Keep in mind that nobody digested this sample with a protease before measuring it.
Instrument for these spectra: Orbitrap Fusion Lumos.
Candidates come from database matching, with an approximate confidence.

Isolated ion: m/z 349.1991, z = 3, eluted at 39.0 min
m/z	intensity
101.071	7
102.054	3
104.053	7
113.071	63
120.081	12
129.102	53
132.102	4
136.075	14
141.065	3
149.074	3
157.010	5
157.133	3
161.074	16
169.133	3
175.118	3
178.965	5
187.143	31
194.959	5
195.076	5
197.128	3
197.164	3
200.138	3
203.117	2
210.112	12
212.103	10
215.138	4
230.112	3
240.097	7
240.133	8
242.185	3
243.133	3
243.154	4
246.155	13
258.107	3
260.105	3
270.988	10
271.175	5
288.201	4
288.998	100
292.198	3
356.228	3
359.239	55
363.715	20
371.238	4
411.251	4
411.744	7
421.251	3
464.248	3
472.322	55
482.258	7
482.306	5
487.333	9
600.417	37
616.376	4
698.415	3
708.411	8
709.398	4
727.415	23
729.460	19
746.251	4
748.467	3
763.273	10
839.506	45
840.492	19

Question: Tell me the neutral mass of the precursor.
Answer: 1044.575 Da; that is (m/z − 1.00728) times 3.

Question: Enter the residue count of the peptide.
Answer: Residue count: 9.

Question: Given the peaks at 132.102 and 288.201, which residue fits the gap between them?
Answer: The match is arginine (R): gap 156.099, residue mass 156.101.

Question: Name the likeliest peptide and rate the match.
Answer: GMQEKLARL
Assignment confidence: 99%
Next best: -

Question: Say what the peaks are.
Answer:
- y1, 132.10
- y2, 288.20
- y3, 359.24
- y4, 472.32
- y5, 600.42
- y6, 729.46
- y2-NH3, 271.18
- y5-NH3++, 292.20
- y6-H2O++, 356.23
- y7-H2O, 839.51
- y7-NH3, 840.49
- a2, 161.07
- imm Q, 101.07
- imm E, 102.05
- imm M, 104.05

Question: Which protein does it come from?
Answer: Coiled-coil domain-containing protein 28A (CCDC28A, Q8IWP9, Homo sapiens), residues 211 to 219.

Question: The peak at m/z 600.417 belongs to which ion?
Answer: The signal at m/z 600.417 is annotated y5: the last 5 residues (KLARL), charge 1+.

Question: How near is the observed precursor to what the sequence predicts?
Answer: From the calculated m/z, 349.1989, an error of +0.4 ppm follows.

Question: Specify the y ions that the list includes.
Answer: y1, y2, y3, y4, y5 and y6.